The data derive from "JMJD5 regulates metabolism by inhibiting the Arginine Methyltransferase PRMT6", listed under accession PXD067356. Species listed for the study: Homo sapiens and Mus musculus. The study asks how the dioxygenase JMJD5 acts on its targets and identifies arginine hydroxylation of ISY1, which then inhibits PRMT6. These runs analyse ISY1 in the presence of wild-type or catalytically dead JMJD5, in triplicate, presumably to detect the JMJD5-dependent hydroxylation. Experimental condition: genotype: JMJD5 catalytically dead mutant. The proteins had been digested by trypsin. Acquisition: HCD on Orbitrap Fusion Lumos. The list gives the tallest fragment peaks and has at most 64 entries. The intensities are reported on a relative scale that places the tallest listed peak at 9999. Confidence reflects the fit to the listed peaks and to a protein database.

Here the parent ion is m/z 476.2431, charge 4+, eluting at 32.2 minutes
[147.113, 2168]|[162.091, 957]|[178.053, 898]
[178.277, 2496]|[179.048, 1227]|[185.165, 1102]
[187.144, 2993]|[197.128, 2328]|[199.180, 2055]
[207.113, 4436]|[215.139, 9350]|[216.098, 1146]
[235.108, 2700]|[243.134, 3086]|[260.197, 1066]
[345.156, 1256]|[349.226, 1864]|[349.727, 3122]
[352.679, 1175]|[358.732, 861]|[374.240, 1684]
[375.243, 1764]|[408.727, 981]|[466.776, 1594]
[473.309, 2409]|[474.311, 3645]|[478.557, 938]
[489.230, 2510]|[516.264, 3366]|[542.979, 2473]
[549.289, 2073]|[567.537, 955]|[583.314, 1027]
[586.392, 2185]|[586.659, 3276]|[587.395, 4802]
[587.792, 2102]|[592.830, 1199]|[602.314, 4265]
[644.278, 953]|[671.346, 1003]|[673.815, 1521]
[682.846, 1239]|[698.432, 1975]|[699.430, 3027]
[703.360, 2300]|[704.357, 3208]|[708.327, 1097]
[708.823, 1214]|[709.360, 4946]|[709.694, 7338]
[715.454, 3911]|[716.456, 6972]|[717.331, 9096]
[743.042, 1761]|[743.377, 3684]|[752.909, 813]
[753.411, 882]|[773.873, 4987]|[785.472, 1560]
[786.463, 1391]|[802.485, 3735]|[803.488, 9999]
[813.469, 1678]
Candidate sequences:
* LEILSGDHEQRYWQK (confidence 90%)
Formula: C85H128N24O26
Calculated mass: 1900.9432 Da
Error: +0.1 ppm
Matched intensity: 21%
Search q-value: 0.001
Protein match: La-related protein 7 (LARP7, Q4G0J3)
Species: Homo sapiens
Neutral mass: 1900.943 Da
Order not shown by the fragments: L1-E2, G6-D7, H8-Q14
Fragment assignments: 147.113 [y_1] | 215.139 [a_2] | 243.134 [b_2] | 478.557 [y_11^3] | 587.792 [y_8^2] | 673.815 [y_10^2] | 708.327 [y_11-H2O^2] | 708.823 [y_11-NH3^2] | 717.331 [y_11^2] | 773.873 [y_12^2]